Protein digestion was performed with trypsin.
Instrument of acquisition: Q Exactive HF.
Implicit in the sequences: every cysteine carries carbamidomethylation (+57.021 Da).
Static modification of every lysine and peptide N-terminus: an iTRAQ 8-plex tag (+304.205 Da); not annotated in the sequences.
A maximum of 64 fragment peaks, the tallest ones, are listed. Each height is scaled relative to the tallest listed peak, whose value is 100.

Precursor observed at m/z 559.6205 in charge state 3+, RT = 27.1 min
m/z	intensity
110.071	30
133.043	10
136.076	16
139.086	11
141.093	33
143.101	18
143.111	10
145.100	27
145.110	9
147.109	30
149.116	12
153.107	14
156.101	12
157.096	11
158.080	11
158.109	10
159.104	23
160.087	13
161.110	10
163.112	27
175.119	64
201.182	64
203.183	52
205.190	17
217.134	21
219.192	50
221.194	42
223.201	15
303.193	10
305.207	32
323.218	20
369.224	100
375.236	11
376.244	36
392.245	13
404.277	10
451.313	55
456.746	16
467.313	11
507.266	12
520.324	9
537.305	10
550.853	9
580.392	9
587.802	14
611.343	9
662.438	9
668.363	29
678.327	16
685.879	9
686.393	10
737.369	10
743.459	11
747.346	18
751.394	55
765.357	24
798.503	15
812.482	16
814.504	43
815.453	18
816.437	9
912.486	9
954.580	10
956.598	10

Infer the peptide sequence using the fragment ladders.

The precursor is at m/z 559.6205, its charge is 3+, and its neutral mass is 1675.840 Da.

Series: y; read from: C-terminus; start: water plus a proton (19.018):
y1 451.313: +432.295 = K(+304.21)
y2 611.343: +160.030 = C(+57.02)
y3 668.363: +57.020 = G
y5 912.486: +244.123 = a gap (could be F + P, or L/I + M, in either order)
From the last y ion to the whole peptide (MH+): 764.36 = residues not identified by this step

Start at 1.007 (a proton) and follow the b series from the N-terminus:
b1 392.245: +391.238 = S with the terminal +304.21
b2 507.266: +115.021 = D
b4 678.327: +171.061 = a gap (could be G + N, in either order)
b5 765.357: +87.030 = S

Reading, N- to C-terminus: SD<gap 171.061>S<gap 244.123>GCK (unresolved stretches are given as masses).

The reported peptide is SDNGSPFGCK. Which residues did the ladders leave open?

The gap of 171.061 is NG, calculated 171.064.
The gap of 244.123 is PF, calculated 244.121.
The peptide's calculated mass is 1675.845 Da.

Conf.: very high
What each peak is: 133.043 is imm C(cam), 305.207 is intact tag, 392.245 is b1, 451.313 is y1, 456.746 is y5^2, 507.266 is b2, 611.343 is y2, 668.363 is y3, 678.327 is b4, 737.369 is a5, 747.346 is b5-18, 765.357 is b5, 912.486 is y5